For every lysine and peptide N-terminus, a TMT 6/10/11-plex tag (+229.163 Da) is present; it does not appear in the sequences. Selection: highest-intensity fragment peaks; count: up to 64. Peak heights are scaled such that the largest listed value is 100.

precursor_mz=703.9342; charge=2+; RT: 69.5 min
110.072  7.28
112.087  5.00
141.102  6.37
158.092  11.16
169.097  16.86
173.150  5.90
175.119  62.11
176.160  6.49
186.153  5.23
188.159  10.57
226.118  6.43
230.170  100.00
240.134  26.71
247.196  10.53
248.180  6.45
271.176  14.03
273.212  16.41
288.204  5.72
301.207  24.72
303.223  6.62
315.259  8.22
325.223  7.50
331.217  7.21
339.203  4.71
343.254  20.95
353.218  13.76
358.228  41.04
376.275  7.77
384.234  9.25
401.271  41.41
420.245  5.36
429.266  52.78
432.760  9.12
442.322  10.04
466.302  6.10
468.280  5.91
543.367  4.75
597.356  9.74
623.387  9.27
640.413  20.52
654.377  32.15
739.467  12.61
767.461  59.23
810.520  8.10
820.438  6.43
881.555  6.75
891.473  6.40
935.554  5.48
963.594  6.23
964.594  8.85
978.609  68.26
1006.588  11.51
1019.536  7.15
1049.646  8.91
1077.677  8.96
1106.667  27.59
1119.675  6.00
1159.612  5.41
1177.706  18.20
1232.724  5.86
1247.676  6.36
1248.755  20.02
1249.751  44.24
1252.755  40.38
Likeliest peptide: AGAPAGLPAALLR (confident, 99%)
Precursor mass error: -5.0 ppm; Organism: Equus caballus; Cleavage: one end was not made by the enzyme; Order taken from the database: P8-A9
Fragment matches:
imm. R-NH3: 112.087
int(AP-CO): 141.102
y1-NH3: 158.092
int(AP): 169.097
y1: 175.119
int(GAP): 226.118
intact tag: 230.170
int(APA): 240.134
y2-NH3: 271.176
a1: 273.212
y2: 288.204
b1: 301.207
int(PAGL): 339.203
int(LPAA): 353.218
b2: 358.228
a3: 401.271
b3: 429.266
int(PAALL): 466.302
b5: 597.356
y6-NH3: 623.387
y6: 640.413
b6: 654.377
a7: 739.467
b7: 767.461
y8: 810.520
y9: 881.555
b9: 935.554
y10: 978.609
b10: 1006.588
y11: 1049.646
y12: 1106.667
b11: 1119.675

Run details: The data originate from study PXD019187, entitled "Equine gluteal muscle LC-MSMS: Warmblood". Sampled organism(s): Equus caballus. Snap-frozen gluteal muscle in RIPA buffer; FASP trypsin digest; C18 desalting; TMT10 labelling, pooled; OFFGEL fractionation into 12 fractions; EASY-nLC 1200 C18 nano-LC; Q Exactive HF-X, top 20 HCD. The sample: strain: Warmblood; material: gluteus medius muscle; mixed groups: myofibrillar myopathy and control horses in one TMT10 set; extract: RIPA buffer protein extract, tryptic peptides. The peptides come from proteins digested with trypsin.